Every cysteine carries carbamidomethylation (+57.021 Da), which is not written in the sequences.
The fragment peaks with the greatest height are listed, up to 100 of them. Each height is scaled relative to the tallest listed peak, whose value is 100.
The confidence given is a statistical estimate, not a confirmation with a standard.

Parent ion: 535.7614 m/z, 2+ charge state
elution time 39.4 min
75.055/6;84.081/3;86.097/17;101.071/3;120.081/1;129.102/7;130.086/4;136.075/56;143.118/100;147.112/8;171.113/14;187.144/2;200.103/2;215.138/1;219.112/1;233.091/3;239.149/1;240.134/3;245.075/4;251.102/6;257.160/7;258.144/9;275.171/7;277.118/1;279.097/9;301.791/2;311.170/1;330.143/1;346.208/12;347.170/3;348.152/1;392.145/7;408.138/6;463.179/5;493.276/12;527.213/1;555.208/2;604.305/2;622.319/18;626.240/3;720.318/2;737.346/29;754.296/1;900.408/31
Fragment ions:
147.112	y1 +K
275.171	y2 +Q
346.208	y3 +A
493.276	y4 +F
622.319	y5 +E
737.346	y6 +D
900.408	y7 +Y
171.113	b2 +GI
129.102	y1-H2O
130.086	y1-NH3
257.160	y2-H2O
258.144	y2-NH3
604.305	y5-H2O
720.318	y6-NH3
143.118	a2
200.103	internal-AQ
219.112	internal-FA
245.075	internal-DE
251.102	internal-YD-CO
277.118	internal-EF
279.097	internal-YD
330.143	internal-EFA-H2O
347.170	internal-FAQ
348.152	internal-EFA
392.145	internal-DEF
408.138	internal-YDE
463.179	internal-DEFA
555.208	internal-YDEF
84.081	imm K-NH3
86.097	imm L/I
101.071	imm Q
120.081	imm F
136.075	imm Y
Proposed sequence: GIYDEFAQK (confidence 0.99)
PTMs: none
Monoisotopic mass: 1069.5080 Da
From protein: Succinate-semialdehyde dehydrogenase (SMACR_00212, A0A8S9A7Z7)
Residues: 346-354
Observed mass: 1069.508 Da
Order not shown by the fragments: G1-I2

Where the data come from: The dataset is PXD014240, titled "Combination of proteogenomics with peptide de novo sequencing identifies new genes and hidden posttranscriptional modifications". The biological material was derived from Sordaria macrospora. Sample conditions: strain: R19027 (wild type); genotype: wild type; genome: PRJNA391581; material: mycelium; time: 7 days; medium: BMM liquid medium; method: trypsin digestion, pH 8. Cleaved with trypsin.